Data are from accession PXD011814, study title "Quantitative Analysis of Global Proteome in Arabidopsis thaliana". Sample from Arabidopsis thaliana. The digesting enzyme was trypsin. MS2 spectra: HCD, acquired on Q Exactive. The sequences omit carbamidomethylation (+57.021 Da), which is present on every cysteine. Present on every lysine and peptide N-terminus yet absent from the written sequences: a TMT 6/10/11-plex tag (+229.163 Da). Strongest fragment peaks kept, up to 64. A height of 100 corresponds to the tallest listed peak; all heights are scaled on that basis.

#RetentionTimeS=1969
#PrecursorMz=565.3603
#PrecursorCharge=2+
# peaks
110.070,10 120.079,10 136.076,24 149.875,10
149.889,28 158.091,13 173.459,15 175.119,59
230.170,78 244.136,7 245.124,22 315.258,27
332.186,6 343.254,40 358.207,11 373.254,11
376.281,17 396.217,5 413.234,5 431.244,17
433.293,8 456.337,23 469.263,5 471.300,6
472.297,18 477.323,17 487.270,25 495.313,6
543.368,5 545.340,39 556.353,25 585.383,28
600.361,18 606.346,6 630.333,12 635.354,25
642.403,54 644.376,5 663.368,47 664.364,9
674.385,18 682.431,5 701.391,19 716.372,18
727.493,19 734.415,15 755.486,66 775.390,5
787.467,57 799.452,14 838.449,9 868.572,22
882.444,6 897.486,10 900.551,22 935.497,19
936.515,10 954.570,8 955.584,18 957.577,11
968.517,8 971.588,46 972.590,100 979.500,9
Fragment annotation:
175.119	y1 +R
545.340	y5
674.385	y6 +E
787.467	y7 +L
343.254	b1 +I
456.337	b2 +L
585.383	b3 +E
642.403	b4 +G
755.486	b5 +L
868.572	b6 +L
158.091	y1-NH3
245.124	y2-NH3
358.207	y3-NH3
315.258	a1
727.493	a5
556.353	prec-H2O++
230.170	intact tag
Proposed peptide: ILEGLLSR
Confidence in the match: secure
Elemental formula: C48[13C]4H93N12[15N]O14
Monoisotopic mass: 1128.7069 Da
Precursor error: -0.8 ppm
Explained intensity: 45%
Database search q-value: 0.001
Observed mass: 1128.706 Da
Residues the ladder does not order: none
Likely also present: EQIQAYVFDVVR, charge 3, m/z 565.98; its peaks: y3 373.254, b2 487.270, y5 635.354, y6 734.415, b5 799.452, y7 897.486, y8 968.517